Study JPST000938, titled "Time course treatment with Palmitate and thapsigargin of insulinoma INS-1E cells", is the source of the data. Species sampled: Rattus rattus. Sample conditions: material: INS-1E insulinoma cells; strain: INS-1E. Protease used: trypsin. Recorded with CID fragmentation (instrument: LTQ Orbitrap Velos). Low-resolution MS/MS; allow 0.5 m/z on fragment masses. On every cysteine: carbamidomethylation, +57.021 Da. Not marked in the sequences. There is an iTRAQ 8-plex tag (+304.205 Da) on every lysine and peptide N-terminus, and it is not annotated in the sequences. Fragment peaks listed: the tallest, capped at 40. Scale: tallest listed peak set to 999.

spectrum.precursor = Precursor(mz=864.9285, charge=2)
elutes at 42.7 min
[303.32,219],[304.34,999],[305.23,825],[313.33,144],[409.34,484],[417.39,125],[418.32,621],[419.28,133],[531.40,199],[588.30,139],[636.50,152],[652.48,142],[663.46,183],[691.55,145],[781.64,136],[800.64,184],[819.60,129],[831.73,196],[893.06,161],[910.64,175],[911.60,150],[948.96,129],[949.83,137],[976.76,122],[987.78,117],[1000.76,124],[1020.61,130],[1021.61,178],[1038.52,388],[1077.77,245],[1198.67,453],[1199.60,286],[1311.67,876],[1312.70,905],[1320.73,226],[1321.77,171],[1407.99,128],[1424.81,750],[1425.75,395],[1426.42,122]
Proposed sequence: ILCQEEQDAYR
Confidence: secure, 99%
Mods: only the fixed ones
Monoisotopic mass: 1727.8455 Da
Cleavages seen: 7 of 10
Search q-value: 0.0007
Measured neutral mass: 1727.842 Da
Annotation: y3 at 409.34, b1 at 418.32, b1 isotope at 419.28, b2 at 531.40, y5 at 652.48, a3 at 663.46, b3 at 691.55, y6 at 781.64, b4 at 819.60, y7 at 910.64, y8-H2O at 1020.61, y8-NH3 at 1021.61, y8 at 1038.52, b6 at 1077.77, y9 at 1198.67, y9 isotope at 1199.60, y10 at 1311.67, y10 isotope at 1312.70, b8 at 1320.73, b8 isotope at 1321.77